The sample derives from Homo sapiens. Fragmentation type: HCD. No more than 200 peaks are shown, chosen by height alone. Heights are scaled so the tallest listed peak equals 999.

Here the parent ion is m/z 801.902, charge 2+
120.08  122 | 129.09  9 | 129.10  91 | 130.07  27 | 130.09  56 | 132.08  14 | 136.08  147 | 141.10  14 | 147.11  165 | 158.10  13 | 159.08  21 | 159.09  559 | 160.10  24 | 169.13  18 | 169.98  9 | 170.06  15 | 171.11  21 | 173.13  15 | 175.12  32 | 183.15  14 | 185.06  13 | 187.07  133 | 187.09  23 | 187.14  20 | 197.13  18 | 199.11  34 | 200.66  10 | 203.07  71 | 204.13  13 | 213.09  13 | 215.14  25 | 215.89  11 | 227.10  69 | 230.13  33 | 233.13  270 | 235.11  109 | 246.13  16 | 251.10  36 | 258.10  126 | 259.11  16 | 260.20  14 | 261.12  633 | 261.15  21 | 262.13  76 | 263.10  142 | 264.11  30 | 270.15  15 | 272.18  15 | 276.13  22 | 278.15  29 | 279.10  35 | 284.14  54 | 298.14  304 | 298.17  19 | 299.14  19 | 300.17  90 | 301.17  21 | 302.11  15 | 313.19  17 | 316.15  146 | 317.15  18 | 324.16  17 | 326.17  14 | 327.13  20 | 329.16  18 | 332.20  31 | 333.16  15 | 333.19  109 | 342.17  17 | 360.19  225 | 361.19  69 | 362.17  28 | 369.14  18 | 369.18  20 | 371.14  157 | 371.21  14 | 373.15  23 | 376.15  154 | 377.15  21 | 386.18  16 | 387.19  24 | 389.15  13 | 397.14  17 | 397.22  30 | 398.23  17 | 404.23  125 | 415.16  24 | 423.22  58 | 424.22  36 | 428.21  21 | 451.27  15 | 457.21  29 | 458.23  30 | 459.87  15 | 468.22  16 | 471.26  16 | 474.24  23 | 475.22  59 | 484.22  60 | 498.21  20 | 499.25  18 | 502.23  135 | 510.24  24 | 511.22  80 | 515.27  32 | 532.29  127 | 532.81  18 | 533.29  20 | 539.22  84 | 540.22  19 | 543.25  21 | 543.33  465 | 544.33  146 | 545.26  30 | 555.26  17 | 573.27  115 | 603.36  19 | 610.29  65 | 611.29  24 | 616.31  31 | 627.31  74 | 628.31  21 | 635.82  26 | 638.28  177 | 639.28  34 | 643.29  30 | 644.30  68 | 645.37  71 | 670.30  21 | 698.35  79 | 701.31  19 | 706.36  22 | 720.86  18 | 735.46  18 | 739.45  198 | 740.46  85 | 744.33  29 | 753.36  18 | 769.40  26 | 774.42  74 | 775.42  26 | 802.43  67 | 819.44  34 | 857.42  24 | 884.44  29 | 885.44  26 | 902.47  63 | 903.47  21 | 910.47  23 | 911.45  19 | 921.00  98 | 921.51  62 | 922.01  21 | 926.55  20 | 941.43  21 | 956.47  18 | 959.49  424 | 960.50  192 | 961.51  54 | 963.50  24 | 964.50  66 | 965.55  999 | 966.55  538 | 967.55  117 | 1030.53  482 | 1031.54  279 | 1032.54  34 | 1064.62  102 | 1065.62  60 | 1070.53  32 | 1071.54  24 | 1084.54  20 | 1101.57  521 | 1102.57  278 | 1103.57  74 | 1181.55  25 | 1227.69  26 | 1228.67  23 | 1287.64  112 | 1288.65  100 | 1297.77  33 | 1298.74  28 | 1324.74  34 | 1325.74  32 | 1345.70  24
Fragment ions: y_1+ 147.11 | y_2+ 333.19 | y_3+ 404.23 | y_4+ 532.29 | y_5+ 645.37 | y_7+ 902.47 | y_8+ 959.49 | y_9+ 1030.53 | y_10+ 1101.57 | y_11+ 1287.64 | b_2+ 203.07 | b_3+ 316.15 | b_4+ 502.23 | b_5+ 573.27 | b_6+ 644.30 | y_1-H2O+ 129.10 | y_1-NH3+ 130.09 | y_4-NH3+ 515.27 | y_10-NH3+ 1084.54 | y_11-NH3++ 635.82 | b_2-H2O+ 185.06 | b_3-H2O+ 298.14 | b_4-H2O+ 484.22 | b_5-H2O+ 555.26 | b_11-H2O+ 1181.55 | a_4+ 474.24 | a_6+ 616.31 | int(LQA) 313.19 | int(WAA) 329.16 | int(LWA) 371.21 | int(GQEL) 428.21 | int(QELQ) 499.25 | immonium W 159.09 | immonium W iso1 160.10 | b_3-H2O+ iso1 299.14 | b_3+ iso1 317.15 | y_4+ iso1 533.29 | y_7+ iso1 903.47 | y_8+ iso1 960.50 | y_9+ iso1 1031.54 | y_9+ iso2 1032.54 | y_10+ iso1 1102.57 | y_10+ iso2 1103.57 | y_11+ iso1 1288.65
Top hit: DSLWAAGQELQAWK [confident]
Mods: none
Molecular formula: C73H107N19O22
Matched intensity: 37%
Protein match: Triokinase/FMN cyclase (TKFC, Q3LXA3)
Species: Homo sapiens
Order not shown by the fragments: D1-S2, Q8-E9